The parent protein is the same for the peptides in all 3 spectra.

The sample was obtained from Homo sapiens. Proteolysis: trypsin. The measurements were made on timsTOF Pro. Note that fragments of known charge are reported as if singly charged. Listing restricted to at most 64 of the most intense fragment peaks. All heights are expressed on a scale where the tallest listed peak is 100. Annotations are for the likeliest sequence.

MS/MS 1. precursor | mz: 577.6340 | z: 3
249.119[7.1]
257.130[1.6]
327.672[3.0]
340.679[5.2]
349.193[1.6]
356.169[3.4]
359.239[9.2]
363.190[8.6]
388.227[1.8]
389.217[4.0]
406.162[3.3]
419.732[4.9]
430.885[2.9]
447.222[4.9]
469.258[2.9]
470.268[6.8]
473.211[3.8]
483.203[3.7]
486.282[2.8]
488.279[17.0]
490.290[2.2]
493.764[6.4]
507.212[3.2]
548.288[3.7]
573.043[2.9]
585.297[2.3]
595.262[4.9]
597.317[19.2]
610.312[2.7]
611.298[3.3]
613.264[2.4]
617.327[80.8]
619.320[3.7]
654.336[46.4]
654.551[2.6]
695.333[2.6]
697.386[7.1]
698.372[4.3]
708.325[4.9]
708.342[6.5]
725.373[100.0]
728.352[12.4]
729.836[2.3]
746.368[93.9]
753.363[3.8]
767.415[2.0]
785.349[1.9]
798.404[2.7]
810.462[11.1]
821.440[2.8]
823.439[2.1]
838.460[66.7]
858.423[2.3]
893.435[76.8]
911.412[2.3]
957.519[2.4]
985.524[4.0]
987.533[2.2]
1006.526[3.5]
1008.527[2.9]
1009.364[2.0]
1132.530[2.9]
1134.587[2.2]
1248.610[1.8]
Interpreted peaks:
ion	m/z
b6(2+)	327.672
b3	356.169
y3	359.239
b7(2+)	363.190
int FLQ	389.217
int FEE	406.162
b8(2+)	419.732
y7(2+)	447.222
b4	469.258
y4-H2O	470.268
y4	488.279
b5	597.317
y5	617.327
b6	654.336
b7-NH3	708.342
b7	725.373
y6-H2O	728.352
y6	746.368
a8	810.462
b8-NH3	821.440
b8	838.460
y7	893.435
b9	985.524
y8	1006.526
y10	1134.587
ID: AHFLQGALFEEELAR, near certain, 99%

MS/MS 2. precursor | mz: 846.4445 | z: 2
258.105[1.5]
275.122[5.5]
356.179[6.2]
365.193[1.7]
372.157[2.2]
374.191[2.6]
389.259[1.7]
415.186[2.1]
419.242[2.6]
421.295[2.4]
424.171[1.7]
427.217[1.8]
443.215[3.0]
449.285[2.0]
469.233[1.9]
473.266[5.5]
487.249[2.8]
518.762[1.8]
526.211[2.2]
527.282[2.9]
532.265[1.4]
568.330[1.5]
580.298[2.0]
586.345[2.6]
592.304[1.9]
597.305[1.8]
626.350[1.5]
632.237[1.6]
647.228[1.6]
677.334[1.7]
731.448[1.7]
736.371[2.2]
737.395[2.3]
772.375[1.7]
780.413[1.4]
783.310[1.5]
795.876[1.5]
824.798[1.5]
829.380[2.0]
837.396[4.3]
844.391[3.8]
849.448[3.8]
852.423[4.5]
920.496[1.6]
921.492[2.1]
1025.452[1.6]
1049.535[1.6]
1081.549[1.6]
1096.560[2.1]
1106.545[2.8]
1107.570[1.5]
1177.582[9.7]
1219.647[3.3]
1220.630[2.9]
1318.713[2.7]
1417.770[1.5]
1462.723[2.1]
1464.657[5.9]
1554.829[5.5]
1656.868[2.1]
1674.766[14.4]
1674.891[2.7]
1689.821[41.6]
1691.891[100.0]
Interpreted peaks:
ion	m/z
b2	275.122
b3-H2O	356.179
b3	374.191
b4	473.266
b5-H2O	568.330
b5	586.345
y6	736.371
y7	849.448
y8	920.496
y9	1049.535
y10	1106.545
y11	1219.647
y12	1318.713
y13	1417.770
y14	1554.829
parent	1691.891
ID: HHVVLGEALSMETLR, near certain, 99%

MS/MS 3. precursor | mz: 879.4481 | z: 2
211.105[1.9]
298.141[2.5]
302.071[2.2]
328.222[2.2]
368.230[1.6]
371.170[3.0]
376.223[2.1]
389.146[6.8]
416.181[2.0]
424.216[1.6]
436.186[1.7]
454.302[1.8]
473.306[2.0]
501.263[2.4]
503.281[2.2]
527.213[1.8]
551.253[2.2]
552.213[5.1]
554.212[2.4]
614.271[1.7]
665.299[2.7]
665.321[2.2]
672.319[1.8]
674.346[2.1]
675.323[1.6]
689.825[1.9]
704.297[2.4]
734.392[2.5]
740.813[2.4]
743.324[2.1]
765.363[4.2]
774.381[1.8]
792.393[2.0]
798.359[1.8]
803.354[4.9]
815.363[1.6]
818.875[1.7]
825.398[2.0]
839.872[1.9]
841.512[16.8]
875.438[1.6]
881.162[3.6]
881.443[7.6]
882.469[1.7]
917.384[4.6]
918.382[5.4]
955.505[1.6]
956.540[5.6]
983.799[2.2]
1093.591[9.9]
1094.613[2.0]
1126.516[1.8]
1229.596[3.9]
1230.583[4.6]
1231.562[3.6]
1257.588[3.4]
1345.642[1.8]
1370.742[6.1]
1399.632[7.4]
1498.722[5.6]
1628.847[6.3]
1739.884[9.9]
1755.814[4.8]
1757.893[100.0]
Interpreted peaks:
ion	m/z
int VYI	376.223
b3	389.146
y4	473.306
b4	552.213
b5	665.299
y8	841.512
b7	917.384
y9	956.540
y10	1093.591
b12	1399.632
b13	1498.722
y14	1628.847
parent	1757.893
ID: EC[Carbamidomethyl]VYIHDPTGLNVLK, near certain, 99%

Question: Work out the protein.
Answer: Stabilin-1 (STAB1, Q9NY15).